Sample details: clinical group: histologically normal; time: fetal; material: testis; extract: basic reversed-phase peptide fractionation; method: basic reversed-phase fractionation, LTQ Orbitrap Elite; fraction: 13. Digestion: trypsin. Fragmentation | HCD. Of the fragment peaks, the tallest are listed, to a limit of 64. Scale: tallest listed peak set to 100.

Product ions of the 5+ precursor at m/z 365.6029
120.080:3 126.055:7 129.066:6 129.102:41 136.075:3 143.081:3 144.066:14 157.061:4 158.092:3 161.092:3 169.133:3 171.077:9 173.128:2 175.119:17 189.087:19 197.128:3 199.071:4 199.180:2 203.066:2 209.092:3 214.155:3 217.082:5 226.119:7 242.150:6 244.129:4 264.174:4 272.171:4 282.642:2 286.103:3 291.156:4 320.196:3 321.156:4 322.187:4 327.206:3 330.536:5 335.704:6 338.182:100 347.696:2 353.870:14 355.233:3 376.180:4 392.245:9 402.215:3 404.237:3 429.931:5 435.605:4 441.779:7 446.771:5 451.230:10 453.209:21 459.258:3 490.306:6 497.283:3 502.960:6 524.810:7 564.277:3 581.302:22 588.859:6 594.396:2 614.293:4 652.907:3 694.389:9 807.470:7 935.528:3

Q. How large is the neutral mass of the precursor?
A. 1822.978 Da, from (m/z − 1.00728) × 5.

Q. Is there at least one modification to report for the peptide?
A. None.

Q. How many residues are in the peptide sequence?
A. The peptide is 15 residues long.

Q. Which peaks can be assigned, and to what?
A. 175.119 [y1 +R]; 338.182 [y2 +Y]; 453.209 [y3 +D]; 581.302 [y4 +K]; 291.156 [y4 2+]; 694.389 [y5 +I]; 347.696 [y5 2+]; 807.470 [y6 +L]; 404.237 [y6 2+]; 935.528 [y7 +Q]; 524.810 [y8 2+ +L]; 588.859 [y9 2+ +K]; 652.907 [y10 2+ +K]; 435.605 [y10 3+]; 502.960 [y12 3+ +SD]; 217.082 [b2 +TD]; 158.092 [y1-NH3]; 321.156 [y2-NH3]; 564.277 [y4-NH3]; 282.642 [y4-NH3 2+]; 459.258 [y7-H2O 2+]; 199.071 [b2-H2O]; 189.087 [a2]; 203.066 [int. SD]; 214.155 [int. LQ-CO]; 242.150 [int. LQ]; 244.129 [int. DK]; 355.233 [int. LQL]; 136.075 [imm Y]

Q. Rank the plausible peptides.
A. TDTSDKKLQLIKDYR (99%)